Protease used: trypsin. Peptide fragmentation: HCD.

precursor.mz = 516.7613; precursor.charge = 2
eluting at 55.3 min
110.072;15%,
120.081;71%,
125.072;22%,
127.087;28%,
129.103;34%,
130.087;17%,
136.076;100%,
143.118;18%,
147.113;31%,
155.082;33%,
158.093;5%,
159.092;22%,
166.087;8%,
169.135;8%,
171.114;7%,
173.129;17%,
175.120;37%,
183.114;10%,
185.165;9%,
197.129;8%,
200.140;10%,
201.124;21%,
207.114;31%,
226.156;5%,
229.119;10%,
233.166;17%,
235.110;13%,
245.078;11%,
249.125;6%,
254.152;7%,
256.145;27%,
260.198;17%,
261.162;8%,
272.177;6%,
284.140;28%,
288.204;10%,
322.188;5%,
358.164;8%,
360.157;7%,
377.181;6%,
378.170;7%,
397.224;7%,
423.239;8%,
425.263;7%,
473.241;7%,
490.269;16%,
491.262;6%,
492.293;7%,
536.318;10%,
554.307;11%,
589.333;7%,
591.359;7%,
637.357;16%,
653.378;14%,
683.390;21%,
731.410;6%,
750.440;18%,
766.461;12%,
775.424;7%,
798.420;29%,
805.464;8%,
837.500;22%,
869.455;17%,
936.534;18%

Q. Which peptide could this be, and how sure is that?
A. {"YADFLTFR": 0.99}

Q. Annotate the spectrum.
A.
175.120 → y1
322.188 → y2
423.239 → y3
536.318 → y4
683.390 → y5
798.420 → y6
869.455 → y7
235.110 → b2
158.093 → y1-NH3
207.114 → a2
120.081 → imm(F)
136.076 → imm(Y)
Probably co-isolated: GPVIDEVALVEHLR [z=3] - b2 155.082, b3 254.152, y2 288.204, y3 425.263, y4 554.307, y5 653.378, y6 766.461, y7 837.500